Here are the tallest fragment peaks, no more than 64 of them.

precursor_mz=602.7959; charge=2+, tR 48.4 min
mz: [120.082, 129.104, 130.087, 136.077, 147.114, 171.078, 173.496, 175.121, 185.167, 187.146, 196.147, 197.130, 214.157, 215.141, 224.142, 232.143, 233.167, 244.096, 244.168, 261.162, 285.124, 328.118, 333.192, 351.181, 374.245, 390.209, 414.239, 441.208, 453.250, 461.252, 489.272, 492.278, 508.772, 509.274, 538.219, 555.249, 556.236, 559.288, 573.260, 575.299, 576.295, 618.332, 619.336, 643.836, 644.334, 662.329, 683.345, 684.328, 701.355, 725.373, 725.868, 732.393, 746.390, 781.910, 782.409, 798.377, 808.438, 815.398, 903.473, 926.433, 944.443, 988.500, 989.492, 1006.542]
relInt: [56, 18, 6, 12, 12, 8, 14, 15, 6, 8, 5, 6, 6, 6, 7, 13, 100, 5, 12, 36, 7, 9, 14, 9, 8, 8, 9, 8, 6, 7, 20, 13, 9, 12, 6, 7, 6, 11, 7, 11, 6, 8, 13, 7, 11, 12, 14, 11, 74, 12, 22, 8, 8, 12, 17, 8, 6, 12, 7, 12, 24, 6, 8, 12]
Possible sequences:
  FIENPN[Deamidated]DLNK: medium, 80%
  FIENPNDLN[Deamidated]K: very low, 15%
Same sequence; the site is what is uncertain.
Observed mass: 1203.577 Da
Fragment ions for the first candidate:
- 233.167: a2
- 701.355: y6
- 120.082: F immonium
- 261.162: b2
- 944.443: b8
- 489.272: y4
- 129.104: y1-H2O
- 683.345: y6-H2O
- 147.114: y1
- 926.433: b8-H2O
- 815.398: y7
- 684.328: y6-NH3
- 328.118: internal PN[Deamidated]D
- 351.181: y6^2
- 390.209: b3
- 798.377: y7-NH3
- 374.245: y3
- 555.249: internal PN[Deamidated]DLN
- 130.087: y1-NH3
- 244.096: internal EN

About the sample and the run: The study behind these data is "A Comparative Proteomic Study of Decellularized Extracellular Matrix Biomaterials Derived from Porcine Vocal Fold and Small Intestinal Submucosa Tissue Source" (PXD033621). Biological source: Sus scrofa. Recorded for this sample: material: small intestinal submucosa; treatment: decellularized (commercial). Peptides were generated by digestion with trypsin. Instrument = Orbitrap Fusion.